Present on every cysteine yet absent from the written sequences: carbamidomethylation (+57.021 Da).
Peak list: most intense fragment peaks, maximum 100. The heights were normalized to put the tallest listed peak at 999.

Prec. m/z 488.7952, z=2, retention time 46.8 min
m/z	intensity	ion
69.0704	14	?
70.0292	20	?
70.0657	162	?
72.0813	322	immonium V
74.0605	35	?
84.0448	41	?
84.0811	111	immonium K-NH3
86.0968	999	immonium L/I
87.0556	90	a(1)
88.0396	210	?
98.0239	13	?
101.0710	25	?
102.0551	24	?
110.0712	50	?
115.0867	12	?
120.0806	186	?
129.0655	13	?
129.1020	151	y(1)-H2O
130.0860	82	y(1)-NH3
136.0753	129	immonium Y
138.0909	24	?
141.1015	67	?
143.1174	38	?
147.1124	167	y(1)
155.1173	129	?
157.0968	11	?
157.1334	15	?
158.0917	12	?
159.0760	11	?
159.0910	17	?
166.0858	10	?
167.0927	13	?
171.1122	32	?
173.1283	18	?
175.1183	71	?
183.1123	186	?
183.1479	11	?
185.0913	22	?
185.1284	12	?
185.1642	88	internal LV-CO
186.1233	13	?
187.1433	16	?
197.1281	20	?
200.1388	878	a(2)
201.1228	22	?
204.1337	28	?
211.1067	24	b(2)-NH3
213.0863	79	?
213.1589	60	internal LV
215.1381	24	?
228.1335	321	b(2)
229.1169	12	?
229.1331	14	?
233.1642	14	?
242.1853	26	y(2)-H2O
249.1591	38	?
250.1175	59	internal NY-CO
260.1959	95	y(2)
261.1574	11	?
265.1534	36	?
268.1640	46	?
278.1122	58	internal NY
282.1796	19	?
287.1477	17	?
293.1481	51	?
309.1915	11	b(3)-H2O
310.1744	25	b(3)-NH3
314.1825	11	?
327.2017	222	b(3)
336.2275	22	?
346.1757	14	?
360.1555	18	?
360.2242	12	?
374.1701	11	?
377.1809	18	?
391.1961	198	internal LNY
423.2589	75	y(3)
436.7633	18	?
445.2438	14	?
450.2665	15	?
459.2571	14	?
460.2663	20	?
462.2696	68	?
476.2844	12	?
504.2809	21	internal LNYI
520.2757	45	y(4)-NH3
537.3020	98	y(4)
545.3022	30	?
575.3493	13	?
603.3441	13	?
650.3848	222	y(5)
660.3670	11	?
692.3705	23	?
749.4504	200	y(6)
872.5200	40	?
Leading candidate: NLVLNYIK (high)
Mods: none; Calculated mass: 975.5753 Da; Precursor error: +0.5 ppm; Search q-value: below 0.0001; Species: Phaeodactylum tricornutum; Neutral mass: 975.576 Da

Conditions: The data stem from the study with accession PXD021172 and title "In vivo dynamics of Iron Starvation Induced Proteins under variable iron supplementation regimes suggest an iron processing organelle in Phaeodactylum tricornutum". Sample from Phaeodactylum tricornutum. Experimental condition: material: cells. Digestion: trypsin. Data acquired on Q Exactive Plus.